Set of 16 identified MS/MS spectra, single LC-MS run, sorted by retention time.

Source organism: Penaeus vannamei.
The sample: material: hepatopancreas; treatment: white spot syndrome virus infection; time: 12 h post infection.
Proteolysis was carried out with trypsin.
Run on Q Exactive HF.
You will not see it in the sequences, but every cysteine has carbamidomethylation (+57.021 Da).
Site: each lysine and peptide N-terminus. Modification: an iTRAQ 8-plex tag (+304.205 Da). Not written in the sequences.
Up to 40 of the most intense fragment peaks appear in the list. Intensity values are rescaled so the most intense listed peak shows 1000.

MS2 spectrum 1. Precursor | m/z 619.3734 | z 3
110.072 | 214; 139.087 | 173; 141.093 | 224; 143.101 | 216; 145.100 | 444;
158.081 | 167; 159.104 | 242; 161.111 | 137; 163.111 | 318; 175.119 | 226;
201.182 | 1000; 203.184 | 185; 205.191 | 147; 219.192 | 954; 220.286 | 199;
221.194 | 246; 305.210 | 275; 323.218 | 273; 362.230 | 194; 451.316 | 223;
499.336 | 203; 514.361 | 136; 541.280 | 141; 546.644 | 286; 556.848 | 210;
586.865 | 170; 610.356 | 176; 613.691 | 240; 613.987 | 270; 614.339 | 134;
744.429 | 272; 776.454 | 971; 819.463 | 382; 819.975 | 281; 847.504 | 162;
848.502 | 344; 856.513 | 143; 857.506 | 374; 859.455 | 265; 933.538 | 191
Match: RPADDKGGK
Conf.: 90%
Alternative assignments: nothing close
Mods: only the fixed ones
Protein's organism: Penaeus vannamei
Neutral mass: 1855.098 Da
Order not fixed by the main ion series: R1-D4, K6-G8
Peak identities: 451.32: y1, 499.34: y4(2+), 556.85: y5(2+), 744.43: b4, 859.46: b5, 613.69: parent-NH3(3+), 305.21: tag ion

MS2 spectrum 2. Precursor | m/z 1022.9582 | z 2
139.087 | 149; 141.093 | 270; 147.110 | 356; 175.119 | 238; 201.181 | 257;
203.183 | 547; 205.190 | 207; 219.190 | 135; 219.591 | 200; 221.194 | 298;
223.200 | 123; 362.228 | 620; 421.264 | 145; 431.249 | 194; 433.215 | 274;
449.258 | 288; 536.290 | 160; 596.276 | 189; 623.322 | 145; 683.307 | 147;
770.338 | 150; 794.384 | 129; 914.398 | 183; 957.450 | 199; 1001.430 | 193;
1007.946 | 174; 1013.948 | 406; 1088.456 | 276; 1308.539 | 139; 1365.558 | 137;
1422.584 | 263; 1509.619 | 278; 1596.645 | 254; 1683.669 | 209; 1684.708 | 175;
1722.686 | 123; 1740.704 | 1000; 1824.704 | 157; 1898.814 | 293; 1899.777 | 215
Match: GSSSGGGYSSGSSSYGSGGR
Conf.: 99%
Alternative assignments: nothing close
Mods: only the fixed ones
Protein's organism: Homo sapiens
Neutral mass: 2043.902 Da
Order not fixed by the main ion series: G11-S12, G16-G19
Peak identities: 175.12: y1, 433.22: y5, 596.28: y6, 683.31: y7, 770.34: y8, 914.40: y10, 1001.43: y11, 1088.46: y12, 1308.54: y14, 1365.56: y15, 1422.58: y16, 1509.62: y17, 1596.65: y18, 1683.67: y19, 362.23: b1, 449.26: b2, 536.29: b3, 623.32: b4, 794.38: b7, 957.45: b8, 431.25: b2-H2O, 421.26: a2, 1013.95: parent-H2O(2+)

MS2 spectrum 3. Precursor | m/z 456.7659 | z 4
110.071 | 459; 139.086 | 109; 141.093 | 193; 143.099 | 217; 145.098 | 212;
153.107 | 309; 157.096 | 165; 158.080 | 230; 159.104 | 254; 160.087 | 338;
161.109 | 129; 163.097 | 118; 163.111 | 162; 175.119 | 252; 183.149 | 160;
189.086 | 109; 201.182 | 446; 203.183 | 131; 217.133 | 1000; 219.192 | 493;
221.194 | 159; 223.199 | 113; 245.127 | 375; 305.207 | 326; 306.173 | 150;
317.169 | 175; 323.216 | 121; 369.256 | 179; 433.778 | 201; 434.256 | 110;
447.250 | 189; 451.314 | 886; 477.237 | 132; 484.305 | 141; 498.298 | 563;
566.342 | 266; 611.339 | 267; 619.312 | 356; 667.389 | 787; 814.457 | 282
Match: EKEPIAASTNR
Conf.: 90%
Alternative assignments: nothing close
Mods: only the fixed ones
Protein's organism: Penaeus vannamei
Neutral mass: 1823.034 Da
Order not fixed by the main ion series: P4-I5, S8-N10
Peak identities: 175.12: y1, 477.24: y4, 619.31: y6, 434.26: b1, 433.78: b2(2+), 498.30: b3(2+)

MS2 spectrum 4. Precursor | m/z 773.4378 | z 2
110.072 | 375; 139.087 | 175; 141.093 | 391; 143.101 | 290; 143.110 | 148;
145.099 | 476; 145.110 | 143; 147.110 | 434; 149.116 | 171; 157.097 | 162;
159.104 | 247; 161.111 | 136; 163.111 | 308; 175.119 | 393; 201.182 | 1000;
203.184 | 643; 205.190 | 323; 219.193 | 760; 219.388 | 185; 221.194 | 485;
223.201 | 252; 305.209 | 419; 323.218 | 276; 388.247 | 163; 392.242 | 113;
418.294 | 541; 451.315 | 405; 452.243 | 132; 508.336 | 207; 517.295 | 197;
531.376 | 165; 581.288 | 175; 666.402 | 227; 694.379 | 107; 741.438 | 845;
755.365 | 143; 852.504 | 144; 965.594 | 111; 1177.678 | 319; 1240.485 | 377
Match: M[+15.9949]EISVTNK
Conf.: 90%
Alternative assignments: nothing close
Mods: oxidation on M1
Protein's organism: Penaeus vannamei
Neutral mass: 1544.861 Da
Order not fixed by the main ion series: S4-V5, T6-N7
Peak identities: 451.32: y1, 666.40: y3, 852.50: y5, 965.59: y6, 452.24: b1, 581.29: b2, 694.38: b3, 741.44: parent-CH4SO(2+), 305.21: tag ion

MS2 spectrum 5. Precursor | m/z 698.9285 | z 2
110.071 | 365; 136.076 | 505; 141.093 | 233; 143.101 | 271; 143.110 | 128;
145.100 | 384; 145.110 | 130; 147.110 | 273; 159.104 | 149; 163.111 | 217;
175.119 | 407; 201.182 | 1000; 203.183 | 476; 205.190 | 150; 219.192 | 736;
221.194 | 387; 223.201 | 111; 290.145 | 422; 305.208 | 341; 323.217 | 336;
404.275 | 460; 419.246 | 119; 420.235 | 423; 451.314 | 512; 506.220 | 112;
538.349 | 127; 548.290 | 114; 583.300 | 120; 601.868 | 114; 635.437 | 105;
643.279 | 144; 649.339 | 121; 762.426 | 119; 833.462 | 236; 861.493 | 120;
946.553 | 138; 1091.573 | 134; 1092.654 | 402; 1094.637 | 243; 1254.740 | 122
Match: DQTLALK
Conf.: 90%
Alternative assignments: nothing close
Mods: only the fixed ones
Neutral mass: 1395.842 Da
Order not fixed by the main ion series: none
Peak identities: 451.31: y1, 635.44: y3, 420.24: b1, 548.29: b2, 649.34: b3, 762.43: b4, 833.46: b5, 946.55: b6, 305.21: tag ion

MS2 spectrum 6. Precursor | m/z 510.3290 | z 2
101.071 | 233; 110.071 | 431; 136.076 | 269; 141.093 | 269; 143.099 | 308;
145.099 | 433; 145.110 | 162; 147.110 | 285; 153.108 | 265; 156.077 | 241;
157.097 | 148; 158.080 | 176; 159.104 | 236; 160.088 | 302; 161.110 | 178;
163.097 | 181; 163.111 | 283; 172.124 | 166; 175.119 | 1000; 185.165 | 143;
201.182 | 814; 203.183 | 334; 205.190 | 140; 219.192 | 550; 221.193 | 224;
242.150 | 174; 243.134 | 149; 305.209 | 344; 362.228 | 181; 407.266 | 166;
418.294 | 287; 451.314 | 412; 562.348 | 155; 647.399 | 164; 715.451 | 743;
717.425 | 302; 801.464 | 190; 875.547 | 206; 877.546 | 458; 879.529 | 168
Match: GLATVVR
Conf.: 85%
Alternative assignments: nothing close
Mods: only the fixed ones
Protein's organism: Penaeus vannamei
Neutral mass: 1018.643 Da
Order not fixed by the main ion series: L2-T4
Peak identities: 175.12: y1, 362.23: b1, 647.40: b4

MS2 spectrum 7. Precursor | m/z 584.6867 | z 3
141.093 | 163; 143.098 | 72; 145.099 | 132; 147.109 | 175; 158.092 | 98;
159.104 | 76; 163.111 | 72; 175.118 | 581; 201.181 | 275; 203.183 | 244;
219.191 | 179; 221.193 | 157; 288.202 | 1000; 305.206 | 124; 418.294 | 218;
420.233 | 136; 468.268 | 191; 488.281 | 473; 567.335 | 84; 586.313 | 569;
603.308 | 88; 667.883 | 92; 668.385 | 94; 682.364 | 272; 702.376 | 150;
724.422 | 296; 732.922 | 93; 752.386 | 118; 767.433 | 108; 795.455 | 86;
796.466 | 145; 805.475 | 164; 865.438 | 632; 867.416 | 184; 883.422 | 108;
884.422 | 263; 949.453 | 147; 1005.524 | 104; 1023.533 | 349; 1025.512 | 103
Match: LVQKEEELR
Conf.: 90%
Alternative assignments: nothing close
Mods: only the fixed ones
Protein's organism: Penaeus vannamei
Neutral mass: 1751.038 Da
Order not fixed by the main ion series: V2-E7
Peak identities: 175.12: y1, 288.20: y2, 667.88: y8(2+), 418.29: b1, 732.92: b7(2+), 158.09: y1-NH3, 724.42: b7-NH3(2+), 668.39: y8(2+) isotope

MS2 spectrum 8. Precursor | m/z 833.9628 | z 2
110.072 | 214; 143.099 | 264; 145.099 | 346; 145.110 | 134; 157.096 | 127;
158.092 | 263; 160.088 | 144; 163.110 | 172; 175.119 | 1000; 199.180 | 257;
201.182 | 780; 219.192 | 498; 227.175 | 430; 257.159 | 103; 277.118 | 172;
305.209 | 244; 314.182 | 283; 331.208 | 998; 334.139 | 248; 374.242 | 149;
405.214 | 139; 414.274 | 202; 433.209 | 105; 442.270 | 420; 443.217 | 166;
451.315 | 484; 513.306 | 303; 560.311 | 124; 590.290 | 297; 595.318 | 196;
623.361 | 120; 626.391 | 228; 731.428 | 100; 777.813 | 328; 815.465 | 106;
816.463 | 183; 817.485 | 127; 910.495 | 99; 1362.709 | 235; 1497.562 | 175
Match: HALMTWGDK
Conf.: 99%
Alternative assignments: nothing close
Mods: only the fixed ones
Protein's organism: Penaeus vannamei
Neutral mass: 1665.911 Da
Order not fixed by the main ion series: T5-W6, G7-D8
Peak identities: 451.32: y1, 623.36: y3, 910.50: y5, 442.27: b1, 513.31: b2, 626.39: b3, 414.27: a1, 110.07: immonium H, 305.21: tag ion

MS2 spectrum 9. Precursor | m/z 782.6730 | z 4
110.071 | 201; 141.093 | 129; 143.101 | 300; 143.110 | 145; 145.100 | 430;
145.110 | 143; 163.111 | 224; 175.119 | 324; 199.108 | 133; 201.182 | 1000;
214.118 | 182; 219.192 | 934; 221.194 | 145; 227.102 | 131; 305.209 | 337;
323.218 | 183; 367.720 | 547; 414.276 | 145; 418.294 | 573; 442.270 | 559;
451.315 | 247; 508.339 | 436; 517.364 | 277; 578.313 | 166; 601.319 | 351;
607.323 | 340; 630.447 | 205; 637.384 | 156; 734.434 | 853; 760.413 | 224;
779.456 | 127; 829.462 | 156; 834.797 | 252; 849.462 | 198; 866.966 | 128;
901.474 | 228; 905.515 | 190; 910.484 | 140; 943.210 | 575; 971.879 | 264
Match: HPNKDFGDVNSFVNVDPEGK
Conf.: 90%
Alternative assignments: nothing close
Mods: only the fixed ones
Neutral mass: 3126.663 Da
Order not fixed by the main ion series: P2-D8, V9-N10, F12-V15
Peak identities: 451.32: y1, 508.34: y2, 637.38: y3, 734.43: y4, 367.72: y4(2+), 849.46: y5, 442.27: b1, 760.41: b8(2+), 866.97: b10(2+), 578.31: b10(3+), 910.48: b11(2+), 607.32: b11(3+), 901.47: b11-H2O(2+), 414.28: a1, 110.07: immonium H

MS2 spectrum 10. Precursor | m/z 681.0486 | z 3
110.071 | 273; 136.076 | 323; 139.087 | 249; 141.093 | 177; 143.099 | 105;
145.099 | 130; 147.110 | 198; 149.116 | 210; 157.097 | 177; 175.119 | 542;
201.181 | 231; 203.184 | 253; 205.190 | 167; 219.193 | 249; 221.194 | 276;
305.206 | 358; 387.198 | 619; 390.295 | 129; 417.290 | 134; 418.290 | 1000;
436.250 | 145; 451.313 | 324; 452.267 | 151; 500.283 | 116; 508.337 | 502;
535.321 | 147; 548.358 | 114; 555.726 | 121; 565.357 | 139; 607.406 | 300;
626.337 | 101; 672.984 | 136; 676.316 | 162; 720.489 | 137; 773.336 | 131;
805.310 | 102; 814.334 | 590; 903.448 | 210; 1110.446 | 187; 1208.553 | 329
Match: MVNSNDDAGLLVGK
Conf.: 99%
Alternative assignments: nothing close
Mods: only the fixed ones
Neutral mass: 2040.124 Da
Order not fixed by the main ion series: N3-G9
Peak identities: 451.31: y1, 508.34: y2, 607.41: y3, 720.49: y4, 417.29: y5(2+), 436.25: b1, 535.32: b2, 1208.55: b9

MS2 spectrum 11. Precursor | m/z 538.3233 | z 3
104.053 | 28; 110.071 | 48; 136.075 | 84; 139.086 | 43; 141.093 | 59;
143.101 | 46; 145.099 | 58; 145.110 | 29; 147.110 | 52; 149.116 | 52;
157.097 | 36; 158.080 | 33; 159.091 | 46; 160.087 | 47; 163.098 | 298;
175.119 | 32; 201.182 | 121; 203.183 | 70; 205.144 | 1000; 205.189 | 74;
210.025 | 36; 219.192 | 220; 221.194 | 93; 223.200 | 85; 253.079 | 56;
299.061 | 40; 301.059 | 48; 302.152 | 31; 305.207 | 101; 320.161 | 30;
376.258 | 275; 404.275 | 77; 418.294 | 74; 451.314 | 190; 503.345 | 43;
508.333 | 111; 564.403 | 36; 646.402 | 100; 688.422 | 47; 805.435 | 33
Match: DNASLMLIK
Conf.: 85%
Alternative assignments: nothing close
Mods: only the fixed ones
Protein's organism: Penaeus vannamei
Neutral mass: 1611.948 Da
Order not fixed by the main ion series: D1-L5, M6-L7
Peak identities: 451.31: y1, 564.40: y2, 805.44: b5, 104.05: immonium M

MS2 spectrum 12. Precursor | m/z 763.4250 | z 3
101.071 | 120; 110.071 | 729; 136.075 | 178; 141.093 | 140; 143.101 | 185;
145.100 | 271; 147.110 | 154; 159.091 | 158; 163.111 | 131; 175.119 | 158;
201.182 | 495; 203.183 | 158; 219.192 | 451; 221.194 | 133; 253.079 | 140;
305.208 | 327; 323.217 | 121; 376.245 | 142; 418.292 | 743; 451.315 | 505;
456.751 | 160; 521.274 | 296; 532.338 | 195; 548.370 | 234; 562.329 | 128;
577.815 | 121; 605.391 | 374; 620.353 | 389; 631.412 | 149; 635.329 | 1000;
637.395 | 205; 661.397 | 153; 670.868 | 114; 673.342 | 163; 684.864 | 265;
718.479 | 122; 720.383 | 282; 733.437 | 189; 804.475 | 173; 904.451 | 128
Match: AWVHNELDVAMIGPK
Conf.: 99%
Alternative assignments: nothing close
Mods: only the fixed ones
Protein's organism: Penaeus vannamei
Neutral mass: 2287.253 Da
Order not fixed by the main ion series: H4-N5
Peak identities: 451.32: y1, 548.37: y2, 605.39: y3, 718.48: y4, 376.25: b1, 562.33: b2, 661.40: b3, 456.75: b5(2+), 521.27: b6(2+), 577.82: b7(2+), 635.33: b8(2+), 684.86: b9(2+), 720.38: b10(2+), 110.07: immonium H, 159.09: immonium W

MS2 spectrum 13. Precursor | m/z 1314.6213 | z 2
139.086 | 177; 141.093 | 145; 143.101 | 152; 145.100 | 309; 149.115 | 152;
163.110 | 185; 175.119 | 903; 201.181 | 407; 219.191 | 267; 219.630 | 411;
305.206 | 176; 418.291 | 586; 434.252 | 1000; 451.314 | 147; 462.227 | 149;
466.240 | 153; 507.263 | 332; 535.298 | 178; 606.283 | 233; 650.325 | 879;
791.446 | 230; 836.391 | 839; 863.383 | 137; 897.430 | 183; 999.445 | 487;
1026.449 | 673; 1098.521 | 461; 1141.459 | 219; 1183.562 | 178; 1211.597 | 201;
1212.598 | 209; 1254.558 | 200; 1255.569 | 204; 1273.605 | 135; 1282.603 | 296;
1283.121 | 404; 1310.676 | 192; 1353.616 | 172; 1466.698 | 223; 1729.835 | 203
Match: ETDADYVLVLDYSGSM[+15.9949]STADR
Conf.: 99%
Alternative assignments: nothing close
Mods: oxidation on M16
Protein's organism: Penaeus vannamei
Neutral mass: 2627.228 Da
Order not fixed by the main ion series: A4-D5, L10-S17, T18-D20
Peak identities: 175.12: y1, 462.23: y4, 434.25: b1, 535.30: b2, 650.33: b3, 836.39: b5, 999.45: b6, 1098.52: b7, 1211.60: b8, 1310.68: b9, 863.38: y9-CH4SO, 1141.46: y11-CH4SO, 1254.56: y12-CH4SO, 1353.62: y13-CH4SO, 1466.70: y14-CH4SO, 1282.60: parent-CH4SO(2+), 1212.60: b8 isotope, 1255.57: y12-CH4SO isotope

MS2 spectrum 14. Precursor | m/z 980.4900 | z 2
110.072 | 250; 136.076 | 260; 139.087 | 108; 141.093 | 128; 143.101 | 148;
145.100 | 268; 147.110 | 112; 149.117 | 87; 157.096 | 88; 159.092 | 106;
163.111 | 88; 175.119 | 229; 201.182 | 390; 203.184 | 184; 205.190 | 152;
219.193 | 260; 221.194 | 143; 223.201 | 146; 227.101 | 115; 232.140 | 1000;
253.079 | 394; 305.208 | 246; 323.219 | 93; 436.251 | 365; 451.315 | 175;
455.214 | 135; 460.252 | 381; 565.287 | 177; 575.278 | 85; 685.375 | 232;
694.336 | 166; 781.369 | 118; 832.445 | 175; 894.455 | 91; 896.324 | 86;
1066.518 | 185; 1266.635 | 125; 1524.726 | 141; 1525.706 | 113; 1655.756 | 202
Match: MEESLGTFSVDLDGR
Conf.: 99%
Alternative assignments: nothing close
Mods: only the fixed ones
Protein's organism: Penaeus vannamei
Neutral mass: 1958.965 Da
Order not fixed by the main ion series: G6-V10, L12-D13
Peak identities: 175.12: y1, 232.14: y2, 460.25: y4, 575.28: y5, 1066.52: y10, 1266.64: y12, 1524.73: y14, 436.25: b1, 694.34: b3, 781.37: b4, 894.46: b5

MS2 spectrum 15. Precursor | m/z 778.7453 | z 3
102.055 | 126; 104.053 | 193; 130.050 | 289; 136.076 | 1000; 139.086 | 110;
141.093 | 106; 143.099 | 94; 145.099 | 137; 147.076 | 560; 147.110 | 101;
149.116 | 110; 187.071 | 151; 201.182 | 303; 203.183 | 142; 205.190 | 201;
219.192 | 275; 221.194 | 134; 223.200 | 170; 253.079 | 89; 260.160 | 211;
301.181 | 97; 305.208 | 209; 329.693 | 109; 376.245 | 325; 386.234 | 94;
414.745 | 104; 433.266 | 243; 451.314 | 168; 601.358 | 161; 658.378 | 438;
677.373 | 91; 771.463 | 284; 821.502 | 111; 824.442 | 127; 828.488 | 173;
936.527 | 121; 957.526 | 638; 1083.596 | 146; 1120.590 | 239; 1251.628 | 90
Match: AGPAGLGEYMFDKELQ
Conf.: 99%
Alternative assignments: nothing close
Mods: only the fixed ones
Protein's organism: Penaeus vannamei
Neutral mass: 2333.214 Da
Order not fixed by the main ion series: P3-A4, K13-E14
Peak identities: 147.08: y1, 260.16: y2, 821.50: y4, 936.53: y5, 1083.60: y6, 376.25: b1, 433.27: b2, 601.36: b4, 658.38: b5, 771.46: b6, 828.49: b7, 957.53: b8, 1120.59: b9, 1251.63: b10, 130.05: y1-NH3, 187.07: internal-GE, 677.37: internal-DKE, 824.44: internal-FDKE, 102.06: immonium E, 104.05: immonium M, 136.08: immonium Y

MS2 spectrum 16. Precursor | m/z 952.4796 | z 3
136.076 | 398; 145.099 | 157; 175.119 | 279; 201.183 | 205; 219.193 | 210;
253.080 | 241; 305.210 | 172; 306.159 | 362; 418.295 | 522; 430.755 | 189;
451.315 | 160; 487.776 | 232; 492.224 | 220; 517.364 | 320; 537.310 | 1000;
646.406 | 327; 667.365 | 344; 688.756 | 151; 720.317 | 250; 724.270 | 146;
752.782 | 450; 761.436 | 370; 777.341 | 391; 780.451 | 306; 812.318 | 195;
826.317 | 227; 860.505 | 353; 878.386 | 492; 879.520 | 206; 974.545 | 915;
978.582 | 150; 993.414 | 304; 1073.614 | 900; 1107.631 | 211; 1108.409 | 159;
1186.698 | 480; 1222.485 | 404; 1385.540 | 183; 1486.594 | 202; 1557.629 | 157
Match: IVENVNVIIATYNDDTGPMGEMR
Conf.: 99%
Alternative assignments: nothing close
Mods: only the fixed ones
Neutral mass: 2854.417 Da
Order not fixed by the main ion series: N4-I9, N13-D14, P18-M19, G20-E21
Peak identities: 175.12: y1, 306.16: y2, 492.22: y4, 720.32: y6, 777.34: y7, 878.39: y8, 993.41: y9, 1222.49: y11, 1385.54: y12, 1486.59: y13, 1557.63: y14, 418.30: b1, 517.36: b2, 646.41: b3, 136.08: immonium Y, 305.21: tag ion